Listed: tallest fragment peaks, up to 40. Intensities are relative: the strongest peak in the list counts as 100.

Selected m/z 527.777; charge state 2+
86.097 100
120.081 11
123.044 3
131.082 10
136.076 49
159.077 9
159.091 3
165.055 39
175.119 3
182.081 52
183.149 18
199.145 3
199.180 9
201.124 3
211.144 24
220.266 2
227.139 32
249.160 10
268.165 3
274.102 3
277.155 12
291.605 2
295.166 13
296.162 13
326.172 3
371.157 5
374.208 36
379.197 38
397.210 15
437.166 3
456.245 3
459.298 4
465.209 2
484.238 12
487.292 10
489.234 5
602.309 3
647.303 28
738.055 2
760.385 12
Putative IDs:
- SADPIYIIY, probability 99%
Modifications: none | Molecular formula: C51H75N9O15 | Calculated mass: 1053.5383 Da | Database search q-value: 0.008 | Taxon: Sordaria macrospora | Observed mass: 1053.539 Da
Peak labels:
- immonium L/I, 86.097
- a2, 131.082
- immonium Y, 136.076
- b2, 159.077
- y1, 182.081
- internal PI-28, 183.149
- internal PI, 211.144
- b3, 274.102
- y2-18, 277.155
- y2, 295.166
- internal DPI, 326.172
- b4, 371.157
- internal PIY, 374.208
- internal ADPI, 397.210
- a5, 456.245
- b5, 484.238
- internal PIYI, 487.292
- internal DPIY, 489.234
- b6, 647.303
- b7, 760.385

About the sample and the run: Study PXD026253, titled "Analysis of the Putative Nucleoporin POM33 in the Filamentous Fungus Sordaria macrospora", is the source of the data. Sample origin: Sordaria macrospora. Sample details: material: mycelium; medium: biomalt maize medium (BMM), liquid; time: 3 days growth; extract: anti-TagRFP-T pulldown, in-gel tryptic digest. Proteolysis: trypsin. The mass spectrometer used for acquisition was Q Exactive HF. The peak lists were processed by MaxQuant, which moves fragments of known charge to their 1+ m/z.